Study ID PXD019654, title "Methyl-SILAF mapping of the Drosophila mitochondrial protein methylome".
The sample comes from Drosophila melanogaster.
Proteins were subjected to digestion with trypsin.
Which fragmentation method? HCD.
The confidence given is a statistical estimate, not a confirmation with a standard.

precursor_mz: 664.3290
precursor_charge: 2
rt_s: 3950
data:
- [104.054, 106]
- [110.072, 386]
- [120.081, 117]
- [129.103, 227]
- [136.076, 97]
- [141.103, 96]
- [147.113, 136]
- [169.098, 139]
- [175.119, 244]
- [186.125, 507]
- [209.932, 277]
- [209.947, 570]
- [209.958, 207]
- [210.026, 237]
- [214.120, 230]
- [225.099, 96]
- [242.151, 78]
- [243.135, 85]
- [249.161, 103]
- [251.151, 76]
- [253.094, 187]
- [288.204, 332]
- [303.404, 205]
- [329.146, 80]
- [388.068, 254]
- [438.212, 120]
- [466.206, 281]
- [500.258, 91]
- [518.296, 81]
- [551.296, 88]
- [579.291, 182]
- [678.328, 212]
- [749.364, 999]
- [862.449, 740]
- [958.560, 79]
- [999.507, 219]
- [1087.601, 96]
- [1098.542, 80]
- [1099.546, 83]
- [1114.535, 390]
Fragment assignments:
y1: 175.119
y2: 288.204
y4: 518.296
y5: 678.328
y6: 749.364
y7: 862.449
y8: 999.507
y8^2: 500.258
y9: 1114.535
b2: 214.120
b3: 329.146
b4: 466.206
b5: 579.291
a2: 186.125
a4: 438.212
a5: 551.296
internal DH-CO: 225.099
internal EI: 243.135
internal HL: 251.151
internal DH: 253.094
immonium H: 110.072
Possible sequences:
1. NVDHLAC[+57.0215]TEIR (99%)
Modifications: carbamidomethylation on C7; Molecular formula: C54H90N18O19S; Share of listed intensity explained: 64%; Bonds covered: 8 of 10; Taxon: Drosophila melanogaster; Precursor neutral mass: 1326.643 Da; Order not fixed by the main ion series: N1-V2, T8-E9